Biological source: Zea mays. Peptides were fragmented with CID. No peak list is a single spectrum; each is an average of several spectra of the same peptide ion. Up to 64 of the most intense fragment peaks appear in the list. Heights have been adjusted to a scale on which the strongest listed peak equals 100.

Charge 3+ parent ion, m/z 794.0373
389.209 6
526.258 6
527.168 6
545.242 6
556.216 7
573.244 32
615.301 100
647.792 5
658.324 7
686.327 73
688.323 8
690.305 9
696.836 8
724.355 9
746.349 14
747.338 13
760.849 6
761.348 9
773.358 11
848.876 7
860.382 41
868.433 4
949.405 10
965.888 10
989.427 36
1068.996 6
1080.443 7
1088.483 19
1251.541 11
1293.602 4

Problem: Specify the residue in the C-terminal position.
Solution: Lysine (K).

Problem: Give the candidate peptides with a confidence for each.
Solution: NETDLISLDQYVENMPENQK (99%)

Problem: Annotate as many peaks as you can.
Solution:
- y(3), 389.209
- y(5), 615.301
- y(7), 860.382
- y(8), 989.427
- y(9), 1088.483
- y(10), 1251.541
- y(11)^2, 690.305
- y(18)^2, 1068.996
- b(5), 573.244
- b(6), 686.327
- b(7), 773.358
- b(5)-17, 556.216
- b(8)-18, 868.433
- a(5), 545.242
- a(6), 658.324

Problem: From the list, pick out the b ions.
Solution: b5, b6 and b7.

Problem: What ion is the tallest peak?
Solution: m/z 615.301 = y(5); the last 5 residues (PENQK), charge 1+.